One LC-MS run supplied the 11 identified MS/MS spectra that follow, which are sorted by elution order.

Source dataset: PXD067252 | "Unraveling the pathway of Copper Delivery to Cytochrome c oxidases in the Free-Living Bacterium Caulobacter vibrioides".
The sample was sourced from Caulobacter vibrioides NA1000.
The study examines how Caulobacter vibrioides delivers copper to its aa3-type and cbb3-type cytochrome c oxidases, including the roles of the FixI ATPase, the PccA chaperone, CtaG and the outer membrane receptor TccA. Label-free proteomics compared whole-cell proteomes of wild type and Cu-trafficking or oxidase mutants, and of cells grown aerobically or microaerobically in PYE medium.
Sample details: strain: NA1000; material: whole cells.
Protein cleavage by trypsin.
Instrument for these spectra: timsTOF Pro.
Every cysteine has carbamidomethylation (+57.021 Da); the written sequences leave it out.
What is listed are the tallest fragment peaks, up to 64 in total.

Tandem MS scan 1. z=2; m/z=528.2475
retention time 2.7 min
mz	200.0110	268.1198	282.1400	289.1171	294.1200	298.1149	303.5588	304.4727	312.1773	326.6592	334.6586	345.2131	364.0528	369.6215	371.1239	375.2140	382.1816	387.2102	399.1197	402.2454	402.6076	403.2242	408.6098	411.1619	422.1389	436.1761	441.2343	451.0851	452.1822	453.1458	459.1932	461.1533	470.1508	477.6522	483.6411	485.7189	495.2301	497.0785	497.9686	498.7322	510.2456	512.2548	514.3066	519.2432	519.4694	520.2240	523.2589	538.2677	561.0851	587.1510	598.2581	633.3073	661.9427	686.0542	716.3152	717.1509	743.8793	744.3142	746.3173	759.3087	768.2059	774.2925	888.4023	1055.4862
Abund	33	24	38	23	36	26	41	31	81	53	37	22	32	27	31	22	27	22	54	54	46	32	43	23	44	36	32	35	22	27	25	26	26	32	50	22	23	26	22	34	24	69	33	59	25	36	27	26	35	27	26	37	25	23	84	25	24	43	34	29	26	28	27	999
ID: EREEAEHR
Estimated probability: 0.85
Ion assignments: 312.1773 [y2] | 495.2301 [y4-NH3] | 512.2548 [y4] | 519.2432 [parent-H2O++] | 598.2581 [b5-NH3] | 744.3142 [b6] | 1055.4862 [parent]

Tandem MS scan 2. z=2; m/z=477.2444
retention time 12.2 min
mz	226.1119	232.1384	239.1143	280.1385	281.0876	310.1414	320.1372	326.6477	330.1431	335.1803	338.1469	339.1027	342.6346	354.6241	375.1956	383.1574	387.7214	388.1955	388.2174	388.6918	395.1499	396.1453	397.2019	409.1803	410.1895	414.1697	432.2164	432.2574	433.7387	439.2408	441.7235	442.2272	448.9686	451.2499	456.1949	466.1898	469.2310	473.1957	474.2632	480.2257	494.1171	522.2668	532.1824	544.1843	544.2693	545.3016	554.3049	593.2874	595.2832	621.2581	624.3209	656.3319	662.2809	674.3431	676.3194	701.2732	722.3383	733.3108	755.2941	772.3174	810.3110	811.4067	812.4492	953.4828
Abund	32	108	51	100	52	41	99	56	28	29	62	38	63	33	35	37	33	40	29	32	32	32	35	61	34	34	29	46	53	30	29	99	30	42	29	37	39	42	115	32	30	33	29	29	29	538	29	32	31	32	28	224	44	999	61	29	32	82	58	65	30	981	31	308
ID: AAHEALEGR
Estimated probability: 0.99
Ion assignments: 232.1384 [y2] | 280.1385 [b3] | 397.2019 [y7-H2O++] | 409.1803 [b4] | 441.7235 [y8++] | 474.2632 [y4] | 545.3016 [y5] | 656.3319 [y6-H2O] | 674.3431 [y6] | 722.3383 [b7] | 811.4067 [y7]

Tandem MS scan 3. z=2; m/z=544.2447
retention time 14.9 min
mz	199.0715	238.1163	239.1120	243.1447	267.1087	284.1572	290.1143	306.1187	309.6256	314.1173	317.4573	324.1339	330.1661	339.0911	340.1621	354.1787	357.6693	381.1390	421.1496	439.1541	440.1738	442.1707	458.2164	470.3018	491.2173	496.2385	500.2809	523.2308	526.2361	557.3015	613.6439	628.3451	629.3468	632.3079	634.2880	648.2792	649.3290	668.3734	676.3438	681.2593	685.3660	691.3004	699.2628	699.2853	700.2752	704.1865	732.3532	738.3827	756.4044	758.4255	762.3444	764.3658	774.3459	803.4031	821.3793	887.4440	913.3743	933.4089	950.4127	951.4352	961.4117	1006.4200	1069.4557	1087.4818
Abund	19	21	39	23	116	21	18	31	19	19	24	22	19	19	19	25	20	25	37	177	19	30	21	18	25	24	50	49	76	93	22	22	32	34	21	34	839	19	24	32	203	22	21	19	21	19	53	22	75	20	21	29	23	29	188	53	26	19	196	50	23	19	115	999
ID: HEGDPYVDR
Estimated probability: 0.99
Ion assignments: 239.1120 [a2] | 267.1087 [b2] | 306.1187 [b3-H2O] | 324.1339 [b3] | 421.1496 [b4-H2O] | 439.1541 [b4] | 632.3079 [y5-NH3] | 649.3290 [y5] | 681.2593 [b6-H2O] | 699.2628 [b6] | 764.3658 [y6] | 821.3793 [y7] | 913.3743 [b8] | 933.4089 [y8-NH3] | 950.4127 [y8] | 1087.4818 [parent]
Looks chimeric with: EAMAGAGPAQGK [z=2] - 500.2809 [y5] | 557.3015 [y6] | 628.3451 [y7] | 685.3660 [y8] | 756.4044 [y9] | 887.4440 [y10]

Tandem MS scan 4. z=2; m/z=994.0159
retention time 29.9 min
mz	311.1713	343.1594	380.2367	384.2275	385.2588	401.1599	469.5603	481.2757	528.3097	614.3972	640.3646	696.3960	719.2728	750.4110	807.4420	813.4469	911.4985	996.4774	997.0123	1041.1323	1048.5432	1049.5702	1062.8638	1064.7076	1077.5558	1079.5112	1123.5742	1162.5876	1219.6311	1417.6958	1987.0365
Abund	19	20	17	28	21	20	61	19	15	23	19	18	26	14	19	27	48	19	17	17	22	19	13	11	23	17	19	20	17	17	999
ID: GAAAALAELGNHPEDGKPIR
Estimated probability: 0.90
Ion assignments: 385.2588 [y3] | 750.4110 [b9-H2O] | 807.4420 [b10-H2O] | 911.4985 [y8] | 1048.5432 [y9] | 1162.5876 [y10] | 1219.6311 [y11] | 1417.6958 [b15] | 1987.0365 [parent]

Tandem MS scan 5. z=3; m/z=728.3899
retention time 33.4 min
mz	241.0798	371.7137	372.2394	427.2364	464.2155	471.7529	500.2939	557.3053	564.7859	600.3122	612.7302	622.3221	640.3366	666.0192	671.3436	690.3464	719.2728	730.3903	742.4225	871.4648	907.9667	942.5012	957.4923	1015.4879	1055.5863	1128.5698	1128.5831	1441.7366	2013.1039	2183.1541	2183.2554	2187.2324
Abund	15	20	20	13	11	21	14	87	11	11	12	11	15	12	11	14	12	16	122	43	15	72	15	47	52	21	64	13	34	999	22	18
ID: GIVVMRDDEIIAEGKGEPVR
Estimated probability: 0.90
Ion assignments: 371.7137 [y7++] | 471.7529 [y9++] | 500.2939 [b5] | 557.3053 [y5] | 564.7859 [b10++] | 742.4225 [y7] | 871.4648 [y8] | 942.5012 [y9] | 957.4923 [y17++] | 1015.4879 [b9] | 1055.5863 [y10] | 1128.5698 [b10] | 1441.7366 [b13] | 2183.1541 [parent]

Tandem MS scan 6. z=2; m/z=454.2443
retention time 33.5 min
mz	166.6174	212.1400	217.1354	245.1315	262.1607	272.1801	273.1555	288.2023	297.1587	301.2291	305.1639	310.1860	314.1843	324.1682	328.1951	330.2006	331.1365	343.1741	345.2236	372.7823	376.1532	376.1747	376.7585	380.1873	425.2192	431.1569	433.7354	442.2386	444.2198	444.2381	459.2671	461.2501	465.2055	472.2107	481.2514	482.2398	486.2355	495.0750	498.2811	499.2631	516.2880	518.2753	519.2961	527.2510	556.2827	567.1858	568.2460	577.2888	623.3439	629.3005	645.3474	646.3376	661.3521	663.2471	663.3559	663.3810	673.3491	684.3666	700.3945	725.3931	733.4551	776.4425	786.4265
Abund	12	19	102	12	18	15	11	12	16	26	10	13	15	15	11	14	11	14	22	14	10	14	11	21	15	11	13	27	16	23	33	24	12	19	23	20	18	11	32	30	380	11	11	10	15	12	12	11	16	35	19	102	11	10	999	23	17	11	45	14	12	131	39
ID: MIFGNGLR
Estimated probability: 0.99
Ion assignments: 217.1354 [a2] | 245.1315 [b2] | 288.2023 [y2] | 328.1951 [y3-NH3] | 345.2236 [y3] | 442.2386 [y4-NH3] | 459.2671 [y4] | 499.2631 [y5-NH3] | 516.2880 [y5] | 663.3559 [y6] | 776.4425 [y7]

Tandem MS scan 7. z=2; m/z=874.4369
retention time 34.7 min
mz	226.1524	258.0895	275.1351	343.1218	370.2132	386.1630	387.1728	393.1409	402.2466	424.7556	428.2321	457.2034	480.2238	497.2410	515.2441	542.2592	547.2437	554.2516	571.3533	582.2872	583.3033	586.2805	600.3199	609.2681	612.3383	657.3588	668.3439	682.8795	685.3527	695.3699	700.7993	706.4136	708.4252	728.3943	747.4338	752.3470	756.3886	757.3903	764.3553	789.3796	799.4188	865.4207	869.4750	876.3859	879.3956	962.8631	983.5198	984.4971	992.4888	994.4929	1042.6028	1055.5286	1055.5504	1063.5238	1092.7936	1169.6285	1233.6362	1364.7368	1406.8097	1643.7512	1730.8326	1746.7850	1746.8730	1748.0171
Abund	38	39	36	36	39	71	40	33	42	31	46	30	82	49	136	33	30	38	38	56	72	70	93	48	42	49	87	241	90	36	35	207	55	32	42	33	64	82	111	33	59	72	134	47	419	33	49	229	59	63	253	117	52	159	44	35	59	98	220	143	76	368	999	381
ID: VASGEAGLAIGGGVESMSR
Estimated probability: 0.90
Ion assignments: 480.2238 [y4] | 497.2410 [b6-H2O] | 515.2441 [b6] | 554.2516 [b7-H2O] | 609.2681 [y5] | 657.3588 [a8] | 685.3527 [b8] | 728.3943 [a9] | 756.3886 [b9] | 789.3796 [y17++] | 865.4207 [parent-H2O++] | 869.4750 [b10] | 879.3956 [y9] | 983.5198 [b12] | 992.4888 [y10] | 1063.5238 [y11] | 1233.6362 [y13]

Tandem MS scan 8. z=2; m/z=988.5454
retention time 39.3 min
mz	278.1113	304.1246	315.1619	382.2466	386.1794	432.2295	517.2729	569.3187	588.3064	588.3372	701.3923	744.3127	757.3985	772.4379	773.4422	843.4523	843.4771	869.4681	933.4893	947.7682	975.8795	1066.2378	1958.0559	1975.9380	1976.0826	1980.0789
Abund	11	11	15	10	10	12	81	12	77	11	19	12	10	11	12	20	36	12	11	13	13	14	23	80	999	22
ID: LKGTYTENLIAAIAPSTGR
Estimated probability: 0.90
Ion assignments: 382.2466 [b4-H2O] | 517.2729 [y5] | 588.3064 [y6] | 701.3923 [y7] | 772.4379 [y8] | 843.4771 [y9] | 1976.0826 [parent]

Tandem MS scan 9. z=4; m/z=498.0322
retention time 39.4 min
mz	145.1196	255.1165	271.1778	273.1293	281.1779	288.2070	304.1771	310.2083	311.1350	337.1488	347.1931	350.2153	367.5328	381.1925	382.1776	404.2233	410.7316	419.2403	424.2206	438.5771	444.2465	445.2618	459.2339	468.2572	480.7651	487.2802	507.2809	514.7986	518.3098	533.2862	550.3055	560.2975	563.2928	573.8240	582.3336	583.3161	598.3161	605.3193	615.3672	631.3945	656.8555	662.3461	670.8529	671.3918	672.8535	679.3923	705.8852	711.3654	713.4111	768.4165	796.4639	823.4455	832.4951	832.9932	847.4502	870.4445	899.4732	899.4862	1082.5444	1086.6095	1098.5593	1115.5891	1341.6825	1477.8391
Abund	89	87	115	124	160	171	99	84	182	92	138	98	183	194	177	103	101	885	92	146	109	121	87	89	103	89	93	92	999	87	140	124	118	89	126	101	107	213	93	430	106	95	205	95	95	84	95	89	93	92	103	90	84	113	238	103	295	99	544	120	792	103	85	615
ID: QAQALHVRPDLEIVMLR
Estimated probability: 0.90
Ion assignments: 271.1778 [y2-NH3] | 288.2070 [y2] | 311.1350 [b3-NH3] | 350.2153 [int LHV] | 381.1925 [b4-H2O] | 382.1776 [b4-NH3] | 419.2403 [y3] | 444.2465 [b8-NH3++] | 468.2572 [int VRPD] | 518.3098 [y4] | 631.3945 [y5] | 670.8529 [b12-H2O++] | 899.4862 [b16-NH3++] | 1098.5593 [b10-H2O] | 1341.6825 [b12-NH3] | 1477.8391 [y12]

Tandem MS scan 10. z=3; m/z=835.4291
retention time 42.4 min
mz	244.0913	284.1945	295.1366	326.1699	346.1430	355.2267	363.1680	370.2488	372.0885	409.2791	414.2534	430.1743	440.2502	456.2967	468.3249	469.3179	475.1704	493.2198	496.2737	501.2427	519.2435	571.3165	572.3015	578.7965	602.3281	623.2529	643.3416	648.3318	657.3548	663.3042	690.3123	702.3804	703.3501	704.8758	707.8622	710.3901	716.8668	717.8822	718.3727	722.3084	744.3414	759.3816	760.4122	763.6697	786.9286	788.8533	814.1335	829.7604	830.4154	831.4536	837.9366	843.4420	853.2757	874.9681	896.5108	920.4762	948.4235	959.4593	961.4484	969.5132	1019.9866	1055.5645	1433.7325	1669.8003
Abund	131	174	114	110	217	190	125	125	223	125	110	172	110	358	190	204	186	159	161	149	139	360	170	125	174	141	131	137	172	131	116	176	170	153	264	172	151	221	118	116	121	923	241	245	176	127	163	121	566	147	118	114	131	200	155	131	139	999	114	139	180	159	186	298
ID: AVALLTDKGADFTEIEAGMDPALR
Estimated probability: 0.90
Ion assignments: 244.0913 [int GAD] | 284.1945 [int VAL] | 456.2967 [y4] | 468.3249 [b5] | 571.3165 [y5] | 643.3416 [b13-H2O++] | 707.8622 [b14-H2O++] | 716.8668 [b14++] | 759.3816 [y7] | 829.7604 [parent-NH3+++] | 830.4154 [y8] | 837.9366 [b16++] | 959.4593 [y9] | 1055.5645 [b11]

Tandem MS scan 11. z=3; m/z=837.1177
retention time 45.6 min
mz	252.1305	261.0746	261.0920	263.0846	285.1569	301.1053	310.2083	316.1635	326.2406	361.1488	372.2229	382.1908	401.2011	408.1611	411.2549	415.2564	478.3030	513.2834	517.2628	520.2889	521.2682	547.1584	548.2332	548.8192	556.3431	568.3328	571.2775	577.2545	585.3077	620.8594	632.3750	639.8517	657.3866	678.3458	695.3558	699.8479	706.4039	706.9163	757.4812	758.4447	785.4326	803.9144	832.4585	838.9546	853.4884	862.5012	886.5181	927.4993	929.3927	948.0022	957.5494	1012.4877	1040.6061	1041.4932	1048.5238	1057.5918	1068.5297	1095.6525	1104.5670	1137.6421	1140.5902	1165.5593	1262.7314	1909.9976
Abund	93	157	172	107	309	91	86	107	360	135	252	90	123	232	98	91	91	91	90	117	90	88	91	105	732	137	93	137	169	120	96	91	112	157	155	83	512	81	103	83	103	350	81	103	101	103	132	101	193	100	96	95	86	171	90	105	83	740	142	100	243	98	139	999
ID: IVLVDDDAEAVNVVTAEVTLAPGAK
Estimated probability: 0.90
Ion assignments: 326.2406 [b3] | 372.2229 [y4] | 520.2889 [y11-H2O++] | 556.3431 [y6] | 657.3866 [y7] | 1041.4932 [b10] | 1057.5918 [y11] | 1140.5902 [b11]